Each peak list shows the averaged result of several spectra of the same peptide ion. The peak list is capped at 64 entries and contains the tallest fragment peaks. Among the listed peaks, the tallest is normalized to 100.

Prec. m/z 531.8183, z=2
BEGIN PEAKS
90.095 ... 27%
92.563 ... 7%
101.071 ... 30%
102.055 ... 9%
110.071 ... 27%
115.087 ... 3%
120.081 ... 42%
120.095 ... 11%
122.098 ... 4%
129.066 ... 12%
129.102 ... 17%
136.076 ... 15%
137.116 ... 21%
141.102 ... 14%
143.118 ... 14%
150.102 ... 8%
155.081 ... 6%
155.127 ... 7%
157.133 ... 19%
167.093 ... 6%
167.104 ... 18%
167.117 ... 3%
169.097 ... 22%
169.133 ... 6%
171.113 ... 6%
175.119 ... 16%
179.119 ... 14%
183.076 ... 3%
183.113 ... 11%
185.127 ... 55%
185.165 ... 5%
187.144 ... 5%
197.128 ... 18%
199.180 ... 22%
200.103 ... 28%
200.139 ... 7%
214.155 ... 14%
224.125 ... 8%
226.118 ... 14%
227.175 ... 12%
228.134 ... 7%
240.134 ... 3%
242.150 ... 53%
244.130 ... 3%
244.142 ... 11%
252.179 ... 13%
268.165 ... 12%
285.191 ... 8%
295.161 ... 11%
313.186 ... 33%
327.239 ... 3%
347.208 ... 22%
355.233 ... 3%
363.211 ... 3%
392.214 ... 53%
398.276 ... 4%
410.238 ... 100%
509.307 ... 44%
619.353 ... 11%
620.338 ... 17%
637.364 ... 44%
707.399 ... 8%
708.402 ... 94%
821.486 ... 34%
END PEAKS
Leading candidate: AGILAQVPAGR[+10.0083]
Certainty: high, 99%
Monoisotopic mass: 1061.6221 Da; Intensity explained: 61%; Protein match: 3-oxoacyl-[acyl-carrier-protein] reductase FabG (fabG, P0AEK2); Residues: 198-208; Taxon: Escherichia coli; Residues whose order the peaks leave open: A1-G2
Labelled peaks: 410.238 = y4, 708.402 = y7, 185.127 = y1, 242.150 = b3, 509.307 = y5, 637.364 = y6, 821.486 = b9, 313.186 = y3, 101.071 = a2, 200.103 = int. AQ, 199.180 = int. IL-CO, 169.097 = int. PA, 197.128 = int. VP, 620.338 = y6-NH3, 226.118 = int. PAG, 214.155 = a3, 141.102 = int. PA-CO, 143.118 = int. GI-CO, 129.066 = b2, 268.165 = int. VPA, 227.175 = int. IL, 200.139 = int. QV-CO, 228.134 = int. QV, 171.113 = int. GI, 169.133 = int. VP-CO, 355.233 = b4, 167.117 = y1-H2O, 327.239 = a4

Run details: This one is from Escherichia coli. Ions fragmented via HCD.